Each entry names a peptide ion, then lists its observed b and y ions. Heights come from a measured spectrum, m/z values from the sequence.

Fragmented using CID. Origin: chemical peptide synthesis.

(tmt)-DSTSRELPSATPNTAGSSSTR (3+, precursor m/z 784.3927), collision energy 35
1575.7609, 2 [y16] | 1446.7183, 9 [y15] | 1374.7063, 15 [b11] | 1333.6343, 24 [y14] | 1273.6586, 8 [b10]
1236.5815, 10 [y13] | 1202.6215, 2 [b9] | 1149.5494, 10 [y12] | 1089.0297, 13 [b20^2+] | 1078.5123, 19 [y11]
1038.5057, 6 [b19^2+] | 1018.5367, 9 [b7] | 1003.9905, 66 [y20^2+] | 994.9897, 17 [b18^2+] | 977.4647, 100 [y10]
960.4745, 13 [y19^2+] | 951.4738, 15 [b17^2+] | 909.9507, 3 [y18^2+] | 907.9577, 15 [b16^2+] | 905.4526, 5 [b6]
880.4119, 15 [y9] | 879.4470, 14 [b15^2+] | 866.4346, 4 [y17^2+] | 843.9285, 17 [b14^2+] | 793.4046, 10 [b13^2+]
776.4100, 2 [b5] | 766.3690, 34 [y8] | 736.3831, 4 [b12^2+] | 723.8628, 1 [y15^2+] | 687.8568, 61 [b11^2+]
667.3207, 7 [y14^2+] | 665.3213, 44 [y7] | 637.3329, 35 [b10^2+] | 620.3089, 5 [b4] | 618.7944, 5 [y13^2+]
601.8144, 17 [b9^2+] | 594.2842, 24 [y6] | 558.2983, 6 [b8^2+] | 539.7598, 2 [y11^2+] | 537.2627, 5 [y5]
533.2769, 5 [b3] | 509.7720, 14 [b7^2+] | 489.2360, 13 [y10^2+] | 453.2299, 17 [b6^2+] | 450.2307, 5 [y4]
440.7096, 1 [y9^2+] | 432.2292, 6 [b2] | 388.7086, 6 [b5^2+] | 363.1987, 2 [y3] | 345.1971, 11 [b1]
269.1350, 2 [y5^2+]

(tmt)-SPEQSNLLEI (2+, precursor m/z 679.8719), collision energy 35
1098.5992, 100 [b8] | 1042.5415, 13 [y9] | 985.5152, 67 [b7] | 945.4888, 13 [y8] | 872.4312, 33 [b6]
816.4462, 7 [y7] | 758.3882, 13 [b5] | 601.3555, 33 [y5] | 543.2976, 93 [b3] | 487.3126, 13 [y4]
374.2286, 20 [y3] | 317.2022, 33 [b1] | 261.1445, 27 [y2]

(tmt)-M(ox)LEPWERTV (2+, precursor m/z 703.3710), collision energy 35
1187.6080, 4 [b7] | 1031.5070, 26 [b6] | 1029.5364, 17 [y8] | 916.4523, 13 [y7] | 902.4644, 9 [b5]
787.4097, 100 [y6] | 690.3569, 17 [y5] | 644.8315, 74 [b8^2+] | 619.3323, 74 [b3] | 594.3077, 57 [b7^2+]
515.2719, 26 [y8^2+] | 504.2776, 4 [y4] | 490.2897, 9 [b2] | 458.7298, 17 [y7^2+] | 377.2056, 13 [b1]
375.2350, 26 [y3]

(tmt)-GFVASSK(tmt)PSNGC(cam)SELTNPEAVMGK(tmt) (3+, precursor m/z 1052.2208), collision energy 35
1721.8400, 2 [y14] | 1504.7878, 5 [y12] | 1490.8368, 5 [b11] | 1434.7355, 3 [y23^2+] | 1433.8153, 3 [b10]
1417.7559, 2 [y11] | 1390.1934, 3 [b23^2+] | 1361.6826, 14 [b22^2+] | 1361.2012, 2 [y22^2+] | 1319.7723, 2 [b9]
1311.6670, 8 [y21^2+] | 1296.1625, 20 [b21^2+] | 1288.7133, 9 [y10] | 1276.1484, 3 [y20^2+] | 1246.6282, 21 [b20^2+]
1232.7404, 4 [b8] | 1211.1096, 14 [b19^2+] | 1189.1165, 5 [y18^2+] | 1175.6292, 16 [y9] | 1146.5884, 3 [b18^2+]
1135.6876, 20 [b7] | 1098.0620, 100 [b17^2+] | 1074.5815, 15 [y8] | 1041.0405, 17 [b16^2+] | 1010.4875, 14 [y17^2+]
990.5167, 21 [b15^2+] | 961.9611, 25 [y16^2+] | 960.5386, 80 [y7] | 933.9747, 45 [b14^2+] | 869.4534, 7 [b13^2+]
863.4858, 5 [y6] | 861.4236, 2 [y14^2+] | 825.9373, 11 [b12^2+] | 778.4297, 3 [b6] | 745.9220, 2 [b11^2+]
734.4432, 18 [y5] | 717.4113, 14 [b10^2+] | 691.3976, 4 [b5] | 663.4061, 12 [y4] | 660.3898, 2 [b9^2+]
604.3656, 10 [b4] | 568.3474, 11 [b7^2+] | 564.3377, 25 [y3] | 533.3285, 8 [b3] | 480.7729, 1 [y7^2+]
434.2601, 7 [b2] | 433.2972, 12 [y2] | 376.2757, 4 [y1]

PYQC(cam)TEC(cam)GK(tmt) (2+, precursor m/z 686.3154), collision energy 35
1111.5073, 21 [y7] | 996.3550, 4 [b8] | 983.4488, 73 [y6] | 939.3335, 14 [b7] | 823.4181, 60 [y5]
779.3029, 19 [b6] | 722.3704, 59 [y4] | 650.2603, 19 [b5] | 637.7890, 38 [y8^2+] | 593.3278, 100 [y3]
556.2573, 52 [y7^2+] | 549.2126, 20 [b4] | 492.2280, 7 [y6^2+] | 433.2972, 64 [y2] | 412.2127, 3 [y5^2+]
389.1819, 45 [b3] | 376.2757, 29 [y1] | 361.6889, 3 [y4^2+] | 261.1234, 16 [b2]

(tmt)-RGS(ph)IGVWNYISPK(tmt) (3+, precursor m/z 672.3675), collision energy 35
1292.7201, 2 [y9] | 1136.6301, 10 [y7] | 1065.5444, 2 [b7] | 950.5508, 17 [y6] | 879.4651, 15 [b6]
836.5079, 21 [y5] | 820.4134, 1 [b12^2+] | 780.3967, 3 [b5] | 771.8870, 11 [b11^2+] | 728.3710, 84 [b10^2+]
723.3752, 19 [b4] | 703.4057, 3 [y10^2+] | 646.8636, 8 [y9^2+] | 618.3529, 2 [y8^2+] | 610.2911, 25 [b3]
590.2973, 58 [b8^2+] | 568.8187, 2 [y7^2+] | 560.3605, 100 [y3] | 533.2758, 19 [b7^2+] | 475.7791, 4 [y6^2+]
473.3285, 97 [y2] | 443.2928, 2 [b2] | 440.2362, 18 [b6^2+] | 390.7020, 13 [b5^2+] | 386.2713, 3 [b1]
376.2757, 32 [y1] | 280.6839, 2 [y3^2+] | 237.1679, 1 [y2^2+]

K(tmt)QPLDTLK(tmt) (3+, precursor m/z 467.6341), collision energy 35
705.4344, 14 [y4] | 696.4606, 2 [b4] | 590.4075, 9 [y3] | 583.3765, 1 [b3] | 513.3133, 100 [b7^2+]
489.3598, 13 [y2] | 486.3238, 23 [b2] | 458.2893, 28 [y6^2+] | 456.7712, 40 [b6^2+] | 409.7629, 2 [y5^2+]
406.2474, 14 [b5^2+] | 376.2757, 55 [y1] | 353.2209, 2 [y4^2+] | 348.7339, 31 [b4^2+] | 295.7074, 2 [y3^2+]
292.1919, 9 [b3^2+] | 243.6655, 3 [b2^2+]

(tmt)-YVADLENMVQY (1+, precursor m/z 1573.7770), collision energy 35
1392.7031, 75 [b10] | 1264.6445, 100 [b9] | 1165.5760, 85 [b8] | 1034.5356, 42 [b7] | 920.4927, 34 [b6]
791.4501, 14 [b5] | 678.3660, 38 [b4] | 563.3391, 5 [b3] | 492.3019, 4 [b2]

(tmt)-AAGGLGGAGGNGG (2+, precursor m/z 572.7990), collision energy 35
898.4944, 19 [b10] | 844.3907, 12 [y12] | 841.4730, 33 [b9] | 784.4515, 100 [b8] | 773.3536, 16 [y11]
716.3322, 7 [y10] | 713.4144, 30 [b7] | 659.3107, 7 [y9] | 656.3929, 37 [b6] | 599.3714, 86 [b5]
546.2267, 53 [y8] | 489.2052, 19 [y7] | 486.2874, 21 [b4] | 432.1837, 42 [y6] | 429.2659, 14 [b3]
372.2444, 23 [b2] | 361.1466, 26 [y5] | 304.1252, 5 [y4] | 301.2073, 12 [b1] | 247.1037, 7 [y3]

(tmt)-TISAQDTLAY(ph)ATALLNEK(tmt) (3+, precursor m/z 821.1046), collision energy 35
1444.6923, 3 [b11] | 1373.6552, 3 [b10] | 1331.6809, 3 [y9] | 1130.6255, 10 [b9] | 1088.6512, 6 [y8]
1066.0479, 3 [y17^2+] | 1059.5884, 17 [b8] | 1017.6142, 10 [y7] | 1009.5059, 3 [y16^2+] | 965.9899, 3 [y15^2+]
946.5043, 7 [b7] | 930.4713, 4 [y14^2+] | 916.5665, 19 [y6] | 866.4420, 29 [y13^2+] | 845.4566, 41 [b6]
808.9285, 16 [y12^2+] | 758.4047, 14 [y11^2+] | 732.4453, 70 [y4] | 730.4297, 23 [b5] | 701.8627, 9 [y10^2+]
666.3441, 7 [y9^2+] | 619.3613, 100 [y3] | 602.3711, 32 [b4] | 544.8293, 4 [y8^2+] | 531.3340, 4 [b3]
509.3107, 4 [y7^2+] | 505.3183, 30 [y2] | 458.7869, 3 [y6^2+] | 444.3019, 4 [b2] | 376.2757, 54 [y1]
331.2179, 3 [b1]